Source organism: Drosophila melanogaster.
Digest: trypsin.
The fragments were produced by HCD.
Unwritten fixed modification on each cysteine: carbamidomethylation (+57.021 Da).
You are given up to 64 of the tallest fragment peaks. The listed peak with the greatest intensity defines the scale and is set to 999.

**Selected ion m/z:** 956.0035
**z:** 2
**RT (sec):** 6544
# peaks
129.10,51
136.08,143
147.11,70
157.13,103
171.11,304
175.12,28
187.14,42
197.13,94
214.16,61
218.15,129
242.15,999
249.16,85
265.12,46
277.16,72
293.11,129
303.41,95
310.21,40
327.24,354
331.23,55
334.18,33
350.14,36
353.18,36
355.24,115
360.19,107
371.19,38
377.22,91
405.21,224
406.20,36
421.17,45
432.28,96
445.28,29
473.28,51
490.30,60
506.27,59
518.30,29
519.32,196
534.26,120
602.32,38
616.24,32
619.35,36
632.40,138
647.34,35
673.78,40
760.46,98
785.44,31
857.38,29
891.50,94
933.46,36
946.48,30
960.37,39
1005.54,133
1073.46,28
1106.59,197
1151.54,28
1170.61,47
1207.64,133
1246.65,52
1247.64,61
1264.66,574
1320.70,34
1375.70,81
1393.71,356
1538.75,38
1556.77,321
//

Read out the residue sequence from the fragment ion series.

Neutral precursor mass: 1909.992 Da, from m/z 956.0035 at charge 2+.

y ladder, starting at 19.018 for water plus a proton, read from the C-terminus:
y1 147.11: +128.09 = K
y2 218.15: +71.04 = A
y3 331.23: +113.08 = L/I
y4 432.28: +101.05 = T
y5 519.32: +87.04 = S
y6 632.40: +113.08 = L/I
y7 760.46: +128.06 = Q
y8 891.50: +131.04 = M
y9 1005.54: +114.04 = N
y10 1106.59: +101.05 = T
y11 1207.64: +101.05 = T
y12 1264.66: +57.02 = G
y13 1393.71: +129.05 = E
y14 1556.77: +163.06 = Y
Gap from the last y ion to MH+: 354.23 = a stretch of undetermined residues

For the b series, read from the N-terminus and start from a proton (1.007):
b2 171.11: +170.10 = a gap that may be A + V, or G + L/I (this step gives no order)
b3 242.15: +71.04 = A
b4 355.24: +113.09 = L/I
b5 518.30: +163.06 = Y
b6 647.34: +129.04 = E
b ion 1151.54: +504.20 = a stretch of undetermined residues

The steps fix [gap 170.10]ALYEGTTNMQLSTLAK, where a mass stands for residues that they leave open. L is written for L/I.

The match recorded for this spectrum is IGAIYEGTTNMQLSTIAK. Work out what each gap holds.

170.10 = IG (calculated 170.106)
Whole peptide: calculated 1909.982 Da, measured 1909.992.

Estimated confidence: 99%
Peak identities: 147.11 is y1 | 218.15 is y2 | 331.23 is y3 | 432.28 is y4 | 519.32 is y5 | 632.40 is y6 | 760.46 is y7 | 891.50 is y8 | 1005.54 is y9 | 1106.59 is y10 | 1207.64 is y11 | 1264.66 is y12 | 1393.71 is y13 | 1556.77 is y14 | 171.11 is b2 | 242.15 is b3 | 355.24 is b4 | 518.30 is b5 | 647.34 is b6 | 1151.54 is b11 | 129.10 is y1-H2O | 1246.65 is y12-H2O | 1247.64 is y12-NH3 | 1375.70 is y13-H2O | 1538.75 is y14-H2O | 214.16 is a3 | 327.24 is a4 | 490.30 is a5 | 619.35 is a6 | 249.16 is internal IY-CO | 265.12 is internal YE-CO | 277.16 is internal IY | 293.11 is internal YE | 350.14 is internal YEG | 405.21 is internal GAIY | 406.20 is internal IYE | 136.08 is Y immonium